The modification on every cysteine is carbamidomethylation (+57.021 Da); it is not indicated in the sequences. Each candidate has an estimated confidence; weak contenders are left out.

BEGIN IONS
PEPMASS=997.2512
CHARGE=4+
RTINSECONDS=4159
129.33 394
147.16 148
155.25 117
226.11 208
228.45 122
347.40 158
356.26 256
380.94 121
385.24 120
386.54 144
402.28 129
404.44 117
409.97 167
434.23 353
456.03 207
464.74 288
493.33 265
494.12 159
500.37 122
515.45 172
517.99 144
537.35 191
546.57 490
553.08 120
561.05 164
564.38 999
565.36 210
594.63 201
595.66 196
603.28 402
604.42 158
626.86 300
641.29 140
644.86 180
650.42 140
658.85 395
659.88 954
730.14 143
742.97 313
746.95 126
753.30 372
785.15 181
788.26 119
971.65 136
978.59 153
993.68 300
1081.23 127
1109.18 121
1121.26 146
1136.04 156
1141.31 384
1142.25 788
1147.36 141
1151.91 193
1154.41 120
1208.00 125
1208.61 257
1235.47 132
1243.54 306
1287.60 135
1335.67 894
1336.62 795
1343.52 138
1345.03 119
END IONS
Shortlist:
  KVQHAPPEM(+15.99)GPQPSAEASWQ(+0.98)FFMSDKPLNLSVSLSK (outside chance)
  KVQHAPPEM(+15.99)GPQPSAEASWQFFMSDKPLNLSVSLSK isolated at M+1 (outside chance)
  KVQHAPPEM(+15.99)GPQPSAEASWQFFMSDKPLN(+0.98)LSVSLSK (outside chance)
Taxon: Mus musculus
Explained peaks (top candidate):
ion	m/z
y1	147.16
y3	347.40
b3	356.26
y4	434.23
b4	493.33
y5-H2O	515.45
b9^2	517.99
b10^2	546.57
b5	564.38
b5+i	565.36
b12^2	658.85
y22^2	1243.54
y23^2	1287.60
y24^2	1335.67
b24^2	1343.52

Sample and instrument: In terms of species, the sample is from Mus musculus. Experimental condition: material: retina; genotype: RhoP23H/WT heterozygous; health: retinitis pigmentosa model (autosomal dominant). Digested with trypsin. Acquisition: HCD on Orbitrap Fusion Lumos. Low-resolution MS/MS; allow 0.5 m/z on fragment masses.